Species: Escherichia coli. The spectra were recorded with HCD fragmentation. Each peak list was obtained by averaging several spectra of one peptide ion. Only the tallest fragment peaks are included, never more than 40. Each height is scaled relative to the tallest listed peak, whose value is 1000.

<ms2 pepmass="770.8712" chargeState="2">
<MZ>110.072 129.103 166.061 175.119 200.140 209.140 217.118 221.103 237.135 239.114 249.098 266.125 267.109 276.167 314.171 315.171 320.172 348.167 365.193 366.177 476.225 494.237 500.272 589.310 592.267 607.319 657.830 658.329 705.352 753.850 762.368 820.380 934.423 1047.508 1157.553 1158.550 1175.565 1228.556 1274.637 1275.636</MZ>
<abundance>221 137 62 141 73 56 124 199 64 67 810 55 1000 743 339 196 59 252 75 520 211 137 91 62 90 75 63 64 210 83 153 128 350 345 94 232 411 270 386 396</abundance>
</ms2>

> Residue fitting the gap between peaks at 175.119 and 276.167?
A residue mass of 101.048, that of threonine (T), matches the observed gap of 101.048.

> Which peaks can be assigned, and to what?
110.072 is H immonium, 175.119 is y1, 209.140 is int(HV-CO), 237.135 is int(HV), 239.114 is a2, 249.098 is b2-H2O, 267.109 is b2, 276.167 is y2, 315.171 is int(LNS), 348.167 is b3-H2O, 365.193 is int(HVQ), 366.177 is b3, 476.225 is b4-H2O, 494.237 is b4, 589.310 is b5-H2O, 592.267 is y5, 607.319 is b5, 705.352 is y6, 820.380 is y7, 934.423 is y8, 1047.508 is y9, 1157.553 is y10-H2O, 1158.550 is y10-NH3, 1175.565 is y10, 1274.637 is y11, 1275.636 is y11 isotope

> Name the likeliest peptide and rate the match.
EHVQLNDLNSDTR
Estimated confidence: 99%

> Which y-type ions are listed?
y1, y2, y5, y6, y7, y8, y9, y10 and y11.

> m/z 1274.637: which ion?
You are looking at y11 at m/z 1274.637, which corresponds to the last 11 residues (VQLNDLNSDTR), charge 1+.

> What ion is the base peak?
That peak, m/z 267.109, is b2: the first 2 residues (EH), charge 1+.

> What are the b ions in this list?
b2, b3, b4 and b5.